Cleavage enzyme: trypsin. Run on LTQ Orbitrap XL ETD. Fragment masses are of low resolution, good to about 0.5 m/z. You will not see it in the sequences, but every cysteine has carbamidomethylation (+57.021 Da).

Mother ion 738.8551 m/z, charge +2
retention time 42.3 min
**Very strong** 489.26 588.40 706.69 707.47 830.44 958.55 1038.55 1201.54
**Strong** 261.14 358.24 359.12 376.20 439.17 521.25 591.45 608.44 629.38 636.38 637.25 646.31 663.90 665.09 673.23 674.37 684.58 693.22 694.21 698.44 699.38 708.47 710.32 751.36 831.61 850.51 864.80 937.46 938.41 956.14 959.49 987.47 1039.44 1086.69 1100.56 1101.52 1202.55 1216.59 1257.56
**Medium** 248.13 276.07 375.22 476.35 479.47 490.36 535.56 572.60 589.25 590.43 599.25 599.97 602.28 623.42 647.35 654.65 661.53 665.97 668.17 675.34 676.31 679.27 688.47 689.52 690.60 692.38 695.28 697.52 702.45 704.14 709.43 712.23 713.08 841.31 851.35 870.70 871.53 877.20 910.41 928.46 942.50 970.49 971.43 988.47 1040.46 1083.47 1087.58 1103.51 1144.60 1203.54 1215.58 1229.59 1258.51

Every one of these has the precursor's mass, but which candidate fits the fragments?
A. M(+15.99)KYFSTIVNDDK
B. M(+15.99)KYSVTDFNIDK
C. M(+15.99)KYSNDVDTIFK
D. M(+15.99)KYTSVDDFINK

Answer: D, M(+15.99)KYTSVDDFINK. b and y ions matched to peaks: 11 for A, 16 for B, 9 for C and 18 for D.

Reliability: 0.99
Peak labels:
248.13,a2
261.14,y2
276.07,b2
376.20,y6^2
439.17,b3
521.25,y4
599.25,a5
636.38,y5
751.36,y6
841.31,b7
850.51,y7
851.35,y7 isotope
937.46,y8
1038.55,y9
1039.44,y9 isotope
1103.51,b9
1201.54,y10
1202.55,y10 isotope
1216.59,b10